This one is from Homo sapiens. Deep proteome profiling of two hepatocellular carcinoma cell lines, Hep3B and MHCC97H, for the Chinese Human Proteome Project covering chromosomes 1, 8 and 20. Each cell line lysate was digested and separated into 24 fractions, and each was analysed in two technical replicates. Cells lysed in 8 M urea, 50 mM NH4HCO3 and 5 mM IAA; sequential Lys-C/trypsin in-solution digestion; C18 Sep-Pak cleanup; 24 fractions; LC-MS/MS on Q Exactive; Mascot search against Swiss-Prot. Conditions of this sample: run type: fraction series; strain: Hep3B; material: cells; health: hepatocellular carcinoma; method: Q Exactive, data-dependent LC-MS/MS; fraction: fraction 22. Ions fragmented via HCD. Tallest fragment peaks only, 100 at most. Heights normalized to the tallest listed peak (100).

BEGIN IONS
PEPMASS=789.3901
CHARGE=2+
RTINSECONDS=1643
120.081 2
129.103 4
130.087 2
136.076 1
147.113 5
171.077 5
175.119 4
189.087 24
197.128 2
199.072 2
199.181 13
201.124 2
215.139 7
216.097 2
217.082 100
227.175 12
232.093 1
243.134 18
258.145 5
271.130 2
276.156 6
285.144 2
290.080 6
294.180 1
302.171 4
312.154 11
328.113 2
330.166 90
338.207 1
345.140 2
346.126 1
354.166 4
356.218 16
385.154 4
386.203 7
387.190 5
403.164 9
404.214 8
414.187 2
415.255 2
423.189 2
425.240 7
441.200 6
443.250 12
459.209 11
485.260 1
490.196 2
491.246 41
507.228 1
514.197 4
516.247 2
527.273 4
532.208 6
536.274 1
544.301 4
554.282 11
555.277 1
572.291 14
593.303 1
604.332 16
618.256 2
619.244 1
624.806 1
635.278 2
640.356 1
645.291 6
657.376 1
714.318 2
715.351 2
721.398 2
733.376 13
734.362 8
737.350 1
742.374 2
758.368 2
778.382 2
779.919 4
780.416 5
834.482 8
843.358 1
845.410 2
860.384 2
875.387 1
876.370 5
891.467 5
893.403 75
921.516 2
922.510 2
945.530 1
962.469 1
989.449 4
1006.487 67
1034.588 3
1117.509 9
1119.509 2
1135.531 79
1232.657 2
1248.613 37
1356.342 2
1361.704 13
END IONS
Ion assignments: 147.113 is y(1), 276.156 is y(2), 404.214 is y(3), 491.246 is y(4), 604.332 is y(5), 733.376 is y(6), 893.403 is y(7), 1006.487 is y(8), 1135.531 is y(9), 1248.613 is y(10), 624.806 is y(10)++, 1361.704 is y(11), 217.082 is b(2), 330.166 is b(3), 443.250 is b(4), 572.291 is b(5), 845.410 is b(7), 129.103 is y(1)-H2O, 130.087 is y(1)-NH3, 258.145 is y(2)-H2O, 386.203 is y(3)-H2O, 387.190 is y(3)-NH3, 875.387 is y(7)-H2O, 876.370 is y(7)-NH3, 199.072 is b(2)-H2O, 312.154 is b(3)-H2O, 425.240 is b(4)-H2O, 554.282 is b(5)-H2O, 189.087 is a(2), 302.171 is a(3), 415.255 is a(4), 544.301 is a(5), 199.181 is int(LL-CO), 201.124 is int(LS), 215.139 is int(EL-CO), 216.097 is int(SQ), 227.175 is int(LL), 243.134 is int(EL), 290.080 is int(C[Carbamidomethyl]E), 338.207 is int(ELL-H2O), 345.140 is int(SQE), 356.218 is int(ELL), 385.154 is int(EIC[Carbamidomethyl]-H2O), 403.164 is int(EIC[Carbamidomethyl]), 485.260 is int(ELLE), 490.196 is int(C[Carbamidomethyl]ELS), 516.247 is int(LEIC[Carbamidomethyl]), 532.208 is int(EIC[Carbamidomethyl]E)
Peptide: SELLEIC[Carbamidomethyl]ELSQEK
Estimated probability: 99%
Could also be: none
PTMs: carbamidomethylation on C7; Chemical formula: C66H112N16O26S; Monoisotopic mass: 1576.7654 Da; Precursor mass error: +0.1 ppm; Share of listed intensity explained: 84%; Precursor neutral mass: 1576.766 Da; Order not fixed by the main ion series: S1-E2